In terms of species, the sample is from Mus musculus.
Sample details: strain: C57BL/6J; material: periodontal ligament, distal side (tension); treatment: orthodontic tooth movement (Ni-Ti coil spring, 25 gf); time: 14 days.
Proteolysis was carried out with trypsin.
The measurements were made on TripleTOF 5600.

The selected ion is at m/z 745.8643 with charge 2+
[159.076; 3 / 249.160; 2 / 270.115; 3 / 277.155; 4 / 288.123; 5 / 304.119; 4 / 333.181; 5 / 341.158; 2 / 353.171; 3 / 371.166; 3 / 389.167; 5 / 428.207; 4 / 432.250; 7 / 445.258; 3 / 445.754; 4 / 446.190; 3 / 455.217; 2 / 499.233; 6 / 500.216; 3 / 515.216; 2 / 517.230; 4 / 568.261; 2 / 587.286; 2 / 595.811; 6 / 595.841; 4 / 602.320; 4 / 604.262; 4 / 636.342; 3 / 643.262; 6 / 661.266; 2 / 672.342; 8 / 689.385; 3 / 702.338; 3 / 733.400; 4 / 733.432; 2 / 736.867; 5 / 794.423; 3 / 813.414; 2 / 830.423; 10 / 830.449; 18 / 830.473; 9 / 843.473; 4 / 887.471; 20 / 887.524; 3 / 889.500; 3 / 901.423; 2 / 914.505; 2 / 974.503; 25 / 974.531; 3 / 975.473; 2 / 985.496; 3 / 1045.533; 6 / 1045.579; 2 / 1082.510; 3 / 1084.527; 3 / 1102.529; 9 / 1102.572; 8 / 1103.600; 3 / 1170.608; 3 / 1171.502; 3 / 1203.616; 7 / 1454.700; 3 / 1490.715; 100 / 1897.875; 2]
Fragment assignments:
- y3 +GEK, 333.181
- y4 +V, 432.250
- y6 +GF, 636.342
- y7 +P, 733.400
- y8 +P, 830.449
- y9 +G, 887.471
- y10 +S, 974.503
- y11 +A, 1045.533
- y12 +G, 1102.572
- y13 +T, 1203.616
- y13^2, 602.320
- b2 +TG, 159.076
- b3 +E, 288.123
- b4 +T, 389.167
- b5 +G, 446.190
- b6 +A, 517.230
- b7 +S, 604.262
- y8-17, 813.414
- b3-18, 270.115
- b4-18, 371.166
- b8-18, 643.262
- p-18^2, 736.867
- int. PGFVGE, 587.286
Top hit: TGETGASGPPGFVGEK (99%)
Mods: none; Share of listed intensity explained: 39%; Bonds covered: 11 of 15; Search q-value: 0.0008; Source protein: Collagen alpha-2(I) chain (Col1a2, Q01149); Protein positions: 837-852; Neutral mass: 1489.714 Da